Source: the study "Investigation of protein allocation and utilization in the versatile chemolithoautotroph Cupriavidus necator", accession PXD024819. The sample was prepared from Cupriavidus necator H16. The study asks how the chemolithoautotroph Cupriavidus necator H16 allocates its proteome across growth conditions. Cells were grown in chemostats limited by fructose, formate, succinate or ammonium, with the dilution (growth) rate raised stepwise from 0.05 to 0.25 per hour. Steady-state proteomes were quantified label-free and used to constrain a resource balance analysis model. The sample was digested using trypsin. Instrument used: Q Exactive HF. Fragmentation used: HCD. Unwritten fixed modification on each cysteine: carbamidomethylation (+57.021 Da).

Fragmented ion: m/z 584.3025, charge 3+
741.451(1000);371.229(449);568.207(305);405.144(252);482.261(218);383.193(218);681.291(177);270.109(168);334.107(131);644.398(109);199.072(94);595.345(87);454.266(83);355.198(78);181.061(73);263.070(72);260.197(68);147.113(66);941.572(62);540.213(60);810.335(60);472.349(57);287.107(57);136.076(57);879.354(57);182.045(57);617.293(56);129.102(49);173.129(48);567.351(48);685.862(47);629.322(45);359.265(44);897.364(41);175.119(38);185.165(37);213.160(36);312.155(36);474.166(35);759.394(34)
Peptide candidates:
1) DM(ox)AAYIESLPGDLVLK, 0.99
Mods: oxidation on M2
Chemical formula: C78H127N17O26S
Theoretical neutral mass: 1749.8859 Da
Backbone bonds with an ion: 13 of 15
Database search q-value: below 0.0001
Observed mass: 1749.886 Da
Order not fixed by the main ion series: D1-M2, G11-D12
Fragment ions:
y7+: 741.451
y7++: 371.229
b5+: 568.207
b4+: 405.144
PGDLV internal: 482.261
LPGD internal: 383.193
b6+: 681.291
b3-CH4SO+: 270.109
b3+: 334.107
y6+: 644.398
b2-CH4SO+: 199.072
PGDLVL internal: 595.345
SLPG internal: 355.198
b2+: 263.070
y2+: 260.197
y1+: 147.113
y9+: 941.572
a5+: 540.213
b7+: 810.335
y4+: 472.349
imm(Y): 136.076
b8-H2O+: 879.354
b6-CH4SO+: 617.293
y1-H2O+: 129.102
y3+: 359.265
b8+: 897.364
LV-CO internal: 185.165
LV internal: 213.160